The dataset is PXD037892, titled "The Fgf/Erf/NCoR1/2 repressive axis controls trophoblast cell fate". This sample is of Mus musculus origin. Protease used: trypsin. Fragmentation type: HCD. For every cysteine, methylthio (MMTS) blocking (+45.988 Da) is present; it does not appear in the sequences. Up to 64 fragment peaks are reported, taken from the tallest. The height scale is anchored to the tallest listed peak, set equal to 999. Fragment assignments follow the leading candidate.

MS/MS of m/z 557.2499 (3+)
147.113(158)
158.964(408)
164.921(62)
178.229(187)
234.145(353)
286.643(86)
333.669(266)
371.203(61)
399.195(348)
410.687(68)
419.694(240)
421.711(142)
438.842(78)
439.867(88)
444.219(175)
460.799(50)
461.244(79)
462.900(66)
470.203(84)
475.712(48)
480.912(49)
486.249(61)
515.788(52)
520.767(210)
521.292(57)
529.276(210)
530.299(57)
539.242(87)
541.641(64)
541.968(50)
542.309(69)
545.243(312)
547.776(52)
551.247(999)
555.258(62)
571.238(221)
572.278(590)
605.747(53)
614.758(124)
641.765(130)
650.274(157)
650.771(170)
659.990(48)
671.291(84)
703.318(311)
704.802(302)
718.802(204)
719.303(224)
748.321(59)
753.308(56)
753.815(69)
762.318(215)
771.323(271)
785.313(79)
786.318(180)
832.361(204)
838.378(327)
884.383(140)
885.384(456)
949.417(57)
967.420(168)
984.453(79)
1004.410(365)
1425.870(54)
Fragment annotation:
m/z 147.113: y1
m/z 234.145: y2
m/z 286.643: b5²⁺
m/z 333.669: y6²⁺
m/z 371.203: y3
m/z 410.687: y8-H2O²⁺
m/z 419.694: y8²⁺
m/z 444.219: b4
m/z 529.276: y5
m/z 551.247: p-H2O³⁺
m/z 555.258: b5-NH3
m/z 571.238: b10²⁺
m/z 572.278: b5
m/z 605.747: b11-H2O²⁺
m/z 614.758: b11²⁺
m/z 641.765: b12-NH3²⁺
m/z 650.274: b12²⁺
m/z 650.771: b12²⁺ iso1
m/z 703.318: b6
m/z 718.802: b13²⁺
m/z 719.303: b13²⁺ iso1
m/z 748.321: y14-H2O²⁺
m/z 753.308: b14-H2O²⁺
m/z 753.815: b14-H2O²⁺ iso1
m/z 762.318: b14²⁺
m/z 832.361: b7
m/z 838.378: y8
m/z 949.417: y9-H2O
m/z 967.420: y9
m/z 1004.410: b9
Top candidate: RASEQMEGDHSAHSK (confident)
Modifications: none | Molecular formula: C65H104N24O26S | Calculated mass: 1668.7274 Da | Precursor error: +0.3 ppm | Share of listed intensity explained: 59% | Cleavages seen: 10 of 14 | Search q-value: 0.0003 | Protein match: G patch domain-containing protein 8 (Gpatch8, A2A6A1) | Residues: 415-429 | Order not fixed by the main ion series: R1-E4, G8-D9